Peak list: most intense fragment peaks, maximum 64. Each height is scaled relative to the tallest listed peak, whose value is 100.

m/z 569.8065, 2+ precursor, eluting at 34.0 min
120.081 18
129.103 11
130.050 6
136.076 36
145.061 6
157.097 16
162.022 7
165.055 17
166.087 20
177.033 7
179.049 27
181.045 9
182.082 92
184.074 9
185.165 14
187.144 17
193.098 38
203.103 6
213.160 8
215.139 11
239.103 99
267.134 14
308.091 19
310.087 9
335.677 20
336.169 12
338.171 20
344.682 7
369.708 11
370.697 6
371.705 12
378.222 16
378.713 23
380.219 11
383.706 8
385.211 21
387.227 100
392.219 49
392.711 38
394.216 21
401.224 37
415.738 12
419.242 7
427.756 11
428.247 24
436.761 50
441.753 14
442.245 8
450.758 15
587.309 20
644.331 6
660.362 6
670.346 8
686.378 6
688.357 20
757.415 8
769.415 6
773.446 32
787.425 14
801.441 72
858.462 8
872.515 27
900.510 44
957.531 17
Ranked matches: {"RKGMNTLVGY": 0.99}
Modifications: none | Formula: C49H83N15O14S | Cleavages seen: 5 of 9 | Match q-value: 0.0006 | From protein: Cytochrome c oxidase subunit 5A, mitochondrial (Cox5a, P12787)
Peak annotations: 182.082 y1, 239.103 y2, 338.171 y3, 587.309 b5, 688.357 b6, 344.682 b6++, 801.441 b7, 401.224 b7++, 900.510 b8, 450.758 b8++, 957.531 b9, 670.346 b6-H2O, 335.677 b6-H2O++, 336.169 b6-NH3++, 392.219 b7-H2O++, 392.711 b7-NH3++, 441.753 b8-H2O++, 442.245 b8-NH3++, 660.362 a6, 773.446 a7, 872.515 a8, 129.103 internal-VG-CO, 157.097 internal-VG, 185.165 internal-LV-CO, 187.144 internal-TL-CO, 213.160 internal-LV, 215.139 internal-TL, 136.076 Imm-Y

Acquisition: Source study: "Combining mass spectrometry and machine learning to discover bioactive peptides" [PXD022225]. The sample was obtained from Mus musculus. The peptides under study were measured in the absence of a protease digestion step. Fragmentation used: HCD.